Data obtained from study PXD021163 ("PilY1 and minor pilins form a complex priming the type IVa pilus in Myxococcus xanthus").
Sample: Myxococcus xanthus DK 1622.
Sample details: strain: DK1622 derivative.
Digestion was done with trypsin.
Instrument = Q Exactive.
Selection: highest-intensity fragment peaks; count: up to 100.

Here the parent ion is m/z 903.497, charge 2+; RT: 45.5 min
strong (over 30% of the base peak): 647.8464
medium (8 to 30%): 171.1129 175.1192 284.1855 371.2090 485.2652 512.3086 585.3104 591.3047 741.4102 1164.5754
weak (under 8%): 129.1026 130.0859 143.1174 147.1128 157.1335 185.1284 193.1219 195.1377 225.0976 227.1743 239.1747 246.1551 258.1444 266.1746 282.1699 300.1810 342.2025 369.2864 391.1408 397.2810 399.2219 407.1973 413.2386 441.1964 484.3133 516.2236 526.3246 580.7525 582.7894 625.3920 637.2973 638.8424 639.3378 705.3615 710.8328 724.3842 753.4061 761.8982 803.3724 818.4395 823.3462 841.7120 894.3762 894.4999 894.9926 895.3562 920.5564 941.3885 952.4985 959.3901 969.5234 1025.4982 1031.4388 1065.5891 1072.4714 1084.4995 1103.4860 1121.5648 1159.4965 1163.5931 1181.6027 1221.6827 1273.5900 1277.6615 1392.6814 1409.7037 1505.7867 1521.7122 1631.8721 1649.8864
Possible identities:
1. VAIIDIPDLDRPQNAR	99%
Elemental formula: C78H132N24O25 | Monoisotopic mass: 1804.9795 Da | Bonds covered: 10 of 15 | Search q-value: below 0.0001 | Organism: Myxococcus xanthus | Residues the ladder does not order: V1-A2, P7-D8, L9-D10, P12-N14
Peak labels: [(143.1174, "a2"), (157.1335, "internal AI-CO"), (171.1129, "b2"), (175.1192, "y1"), (185.1284, "internal AI"), (227.1743, "internal II"), (246.1551, "y2"), (342.2025, "internal IID"), (369.2864, "a4"), (397.2810, "b4"), (413.2386, "internal AIID"), (441.1964, "internal DIPD"), (484.3133, "a5"), (485.2652, "y8^2+"), (512.3086, "b5"), (582.7894, "y10-NH3^2+"), (585.3104, "y5"), (591.3047, "y10^2+"), (625.3920, "b6"), (638.8424, "y11-H2O^2+"), (639.3378, "y11-NH3^2+"), (647.8464, "y11^2+"), (705.3615, "y12^2+"), (724.3842, "y6-NH3"), (741.4102, "y6"), (761.8982, "y13^2+"), (818.4395, "y14^2+"), (894.4999, "precursor-H2O^2+"), (952.4985, "y8-NH3"), (969.5234, "y8"), (1065.5891, "b10"), (1163.5931, "y10-H2O"), (1164.5754, "y10-NH3"), (1181.6027, "y10"), (1221.6827, "b11"), (1277.6615, "y11-NH3"), (1392.6814, "y12-NH3"), (1409.7037, "y12"), (1631.8721, "b15")]